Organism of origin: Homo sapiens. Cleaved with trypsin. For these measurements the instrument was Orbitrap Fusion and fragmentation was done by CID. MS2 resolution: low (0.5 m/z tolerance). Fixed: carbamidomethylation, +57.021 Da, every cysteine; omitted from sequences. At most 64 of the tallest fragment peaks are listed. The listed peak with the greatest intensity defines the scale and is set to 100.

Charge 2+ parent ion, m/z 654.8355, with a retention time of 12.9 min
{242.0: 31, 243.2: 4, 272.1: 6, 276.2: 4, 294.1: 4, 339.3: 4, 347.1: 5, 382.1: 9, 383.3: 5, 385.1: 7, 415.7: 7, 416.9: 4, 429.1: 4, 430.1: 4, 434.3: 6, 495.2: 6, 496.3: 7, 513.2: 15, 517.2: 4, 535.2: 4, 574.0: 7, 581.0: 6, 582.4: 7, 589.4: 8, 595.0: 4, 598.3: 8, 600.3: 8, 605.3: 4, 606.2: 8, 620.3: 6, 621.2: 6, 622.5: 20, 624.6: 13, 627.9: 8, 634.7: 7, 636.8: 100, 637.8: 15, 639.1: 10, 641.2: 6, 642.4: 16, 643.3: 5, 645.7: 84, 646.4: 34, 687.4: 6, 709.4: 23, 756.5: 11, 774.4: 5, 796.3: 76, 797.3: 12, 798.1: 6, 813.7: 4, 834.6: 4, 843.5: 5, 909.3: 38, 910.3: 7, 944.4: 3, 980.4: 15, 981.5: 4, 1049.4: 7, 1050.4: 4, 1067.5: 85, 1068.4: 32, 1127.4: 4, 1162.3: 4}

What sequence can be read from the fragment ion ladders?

Precursor neutral mass is 1307.656 Da (m/z 654.8355, charge state 2+).

y series, reading in from the C-terminus, initial value water plus a proton (19.018):
y2 276.2: +257.2 = a gap that could be A + W, or C(+57.02) + P, or E + K/Q, or R + T
y3 347.1: +70.9 = A
y4 434.3: +87.2 = S
y5 535.2: +100.9 = T
y6 622.5: +87.3 = S
y7 709.4: +86.9 = S
y8 796.3: +86.9 = S
y9 909.3: +113.0 = L/I
y10 980.4: +71.1 = A
y11 1067.5: +87.1 = S
Taking the last y ion from MH+ leaves 241.2 = a gap that could be K/Q + L/I

b ions: N-terminus first, starting mass one proton (1.007):
b2 242.0: +241.0 = a gap that could be K/Q + L/I
b ion 513.2: +271.2 = a gap that could be D + R
b ion 600.3: +87.1 = S
b ion 687.4: +87.1 = S
b ion 774.4: +87.0 = S

Result: [gap 241.0]SALSSSTSA[gap 257.2], incomplete where a mass is shown. Mass does not tell L from I, so L stands for either.

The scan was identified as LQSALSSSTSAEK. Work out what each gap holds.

The gap of 241.0 is LQ, calculated 241.143.
The gap of 257.2 is EK, calculated 257.138.
The whole peptide comes to 1307.657 Da, against 1307.656 measured.

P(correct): 99%
Peak annotations: 1067.5 -> y11; 645.7 -> parent-H2O++; 796.3 -> y8; 909.3 -> y9; 1068.4 -> y11 M+1; 242.0 -> b2; 709.4 -> y7; 622.5 -> y6; 513.2 -> b5; 980.4 -> y10; 797.3 -> y8 M+1; 756.5 -> b8-H2O; 382.1 -> b4-H2O; 600.3 -> b6; 589.4 -> y12-H2O++; 598.3 -> y12++; 1049.4 -> y11-H2O; 496.3 -> b5-NH3; 910.3 -> y9 M+1; 495.2 -> b5-H2O; 434.3 -> y4; 687.4 -> b7; 774.4 -> b8; 347.1 -> y3; 517.2 -> y5-H2O; 276.2 -> y2; 981.5 -> y10 M+1; 535.2 -> y5; 944.4 -> b10-H2O